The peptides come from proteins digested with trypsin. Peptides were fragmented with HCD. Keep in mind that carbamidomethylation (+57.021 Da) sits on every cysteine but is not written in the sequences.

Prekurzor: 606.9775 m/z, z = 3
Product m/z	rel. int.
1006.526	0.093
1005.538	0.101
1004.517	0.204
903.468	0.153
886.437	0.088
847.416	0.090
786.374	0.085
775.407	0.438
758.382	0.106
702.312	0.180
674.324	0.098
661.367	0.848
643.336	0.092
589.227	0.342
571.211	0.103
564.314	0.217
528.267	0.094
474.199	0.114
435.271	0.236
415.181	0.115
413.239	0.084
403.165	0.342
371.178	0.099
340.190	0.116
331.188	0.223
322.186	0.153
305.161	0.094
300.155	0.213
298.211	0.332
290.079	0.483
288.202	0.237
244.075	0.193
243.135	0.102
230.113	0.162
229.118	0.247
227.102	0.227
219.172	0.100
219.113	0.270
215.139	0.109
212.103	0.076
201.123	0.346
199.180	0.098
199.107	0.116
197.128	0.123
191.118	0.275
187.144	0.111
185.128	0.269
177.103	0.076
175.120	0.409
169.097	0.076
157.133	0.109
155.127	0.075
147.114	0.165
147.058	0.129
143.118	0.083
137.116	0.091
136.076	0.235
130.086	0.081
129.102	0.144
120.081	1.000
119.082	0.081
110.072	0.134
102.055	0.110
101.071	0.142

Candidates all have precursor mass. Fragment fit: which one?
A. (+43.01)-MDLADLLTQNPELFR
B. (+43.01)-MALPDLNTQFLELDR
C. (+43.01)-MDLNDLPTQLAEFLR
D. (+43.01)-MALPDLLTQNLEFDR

Selected: A, (+43.01)-MDLADLLTQNPELFR.

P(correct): 99%
Annotated peaks: y1 +R 175.120; y2 +F 322.186; y3 +L 435.271; y4 +E 564.314; y5 +P 661.367; y5++ 331.188; y6 +N 775.407; y7 +Q 903.468; y8 +T 1004.517; b2 +(+43.01)-MD 290.079; b3 +L 403.165; b4 +A 474.199; b5 +D 589.227; b6 +L 702.312; y2-NH3 305.161; y6-NH3 758.382; y7-NH3 886.437; b5-H2O 571.211; a1 147.058; int. LA-CO 157.133; int. LA 185.128; int. LT-CO 187.144; int. LT-H2O 197.128; int. PE-CO 199.107; int. DL-CO 201.123; int. NP 212.103; int. LT 215.139; int. PE 227.102; int. DL 229.118; int. TQ 230.113; int. EL 243.135; int. DLA 300.155; int. PEL 340.190; int. LADL 413.239; int. DLAD 415.181; Q immonium 101.071; E immonium 102.055; F immonium 120.081